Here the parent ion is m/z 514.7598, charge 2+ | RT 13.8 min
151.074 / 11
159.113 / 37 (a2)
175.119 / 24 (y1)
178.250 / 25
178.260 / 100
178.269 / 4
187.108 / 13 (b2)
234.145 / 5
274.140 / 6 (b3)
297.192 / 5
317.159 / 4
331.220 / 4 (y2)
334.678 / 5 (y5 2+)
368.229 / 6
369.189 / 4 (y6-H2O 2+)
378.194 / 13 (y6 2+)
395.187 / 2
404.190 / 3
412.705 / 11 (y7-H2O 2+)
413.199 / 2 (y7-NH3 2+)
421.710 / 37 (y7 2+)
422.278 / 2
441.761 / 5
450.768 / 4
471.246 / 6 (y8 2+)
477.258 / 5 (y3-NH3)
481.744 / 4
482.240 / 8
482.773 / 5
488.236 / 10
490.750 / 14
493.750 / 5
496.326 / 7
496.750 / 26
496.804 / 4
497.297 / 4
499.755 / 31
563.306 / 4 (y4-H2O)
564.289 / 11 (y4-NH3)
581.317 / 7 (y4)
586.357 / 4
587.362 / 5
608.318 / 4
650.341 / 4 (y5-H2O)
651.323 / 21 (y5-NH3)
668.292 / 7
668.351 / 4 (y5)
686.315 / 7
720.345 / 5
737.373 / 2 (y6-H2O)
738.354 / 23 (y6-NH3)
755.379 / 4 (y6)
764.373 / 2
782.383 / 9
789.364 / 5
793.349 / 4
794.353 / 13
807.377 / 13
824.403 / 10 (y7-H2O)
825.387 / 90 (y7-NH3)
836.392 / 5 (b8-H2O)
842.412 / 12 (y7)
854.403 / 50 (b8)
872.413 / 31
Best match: SVSSSSYRR
Match confidence: near certain, 99%
Alternative assignments: -
Modifications: none; Elemental formula: C41H69N15O16; Precursor mass error: +0.4 ppm; Backbone bonds with an ion: 7 of 8; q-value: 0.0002; From protein: Vimentin (VIM, P08670); Location: 5-13; Observed mass: 1027.505 Da; Order not fixed by the main ion series: S6-Y7

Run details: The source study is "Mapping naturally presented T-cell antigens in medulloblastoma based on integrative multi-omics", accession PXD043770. Sampled organism(s): Homo sapiens. Recorded for this sample: material: brain tumor tissue; clinical group: medulloblastoma; extract: HLA class I immunoprecipitation (W6/32). Prep note: protease digestion skipped. The spectra come from Orbitrap Fusion Lumos, and fragmentation was by CID.